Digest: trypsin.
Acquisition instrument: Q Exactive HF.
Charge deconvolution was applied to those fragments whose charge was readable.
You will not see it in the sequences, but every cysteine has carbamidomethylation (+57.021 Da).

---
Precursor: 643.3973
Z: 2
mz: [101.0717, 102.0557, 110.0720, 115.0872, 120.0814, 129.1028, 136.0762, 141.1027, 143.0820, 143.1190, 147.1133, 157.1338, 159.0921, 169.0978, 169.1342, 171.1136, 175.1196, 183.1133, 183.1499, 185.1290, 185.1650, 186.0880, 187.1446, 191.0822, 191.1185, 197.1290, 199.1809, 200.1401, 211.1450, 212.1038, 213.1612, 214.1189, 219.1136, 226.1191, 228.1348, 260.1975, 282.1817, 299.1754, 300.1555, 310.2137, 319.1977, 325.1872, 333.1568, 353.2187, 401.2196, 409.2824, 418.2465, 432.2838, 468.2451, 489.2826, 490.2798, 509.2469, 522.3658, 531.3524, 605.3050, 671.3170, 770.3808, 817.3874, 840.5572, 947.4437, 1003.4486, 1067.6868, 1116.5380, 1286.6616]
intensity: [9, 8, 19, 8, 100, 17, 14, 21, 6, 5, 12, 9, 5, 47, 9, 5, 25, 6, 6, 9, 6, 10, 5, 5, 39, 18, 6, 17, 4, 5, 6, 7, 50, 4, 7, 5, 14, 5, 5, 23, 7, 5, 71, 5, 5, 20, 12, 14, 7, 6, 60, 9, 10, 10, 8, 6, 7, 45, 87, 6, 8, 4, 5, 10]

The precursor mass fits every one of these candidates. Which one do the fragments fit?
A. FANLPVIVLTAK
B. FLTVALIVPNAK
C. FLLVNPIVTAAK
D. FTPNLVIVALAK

Answer: A
b and y ions that find a matching peak: 8 for A, 1 for B, 1 for C and 1 for D.

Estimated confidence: firm
Explained peaks: [(120.08, "imm. F"), (129.10, "y1-H2O"), (147.11, "y1"), (191.12, "a2"), (200.14, "y2-H2O"), (219.11, "b2"), (310.21, "int. LPV"), (319.20, "y3"), (325.19, "int. NLP"), (333.16, "b3"), (409.28, "int. PVIV"), (432.28, "y4"), (522.37, "int. PVIVL"), (531.35, "y5"), (840.56, "y8"), (1067.69, "y10")]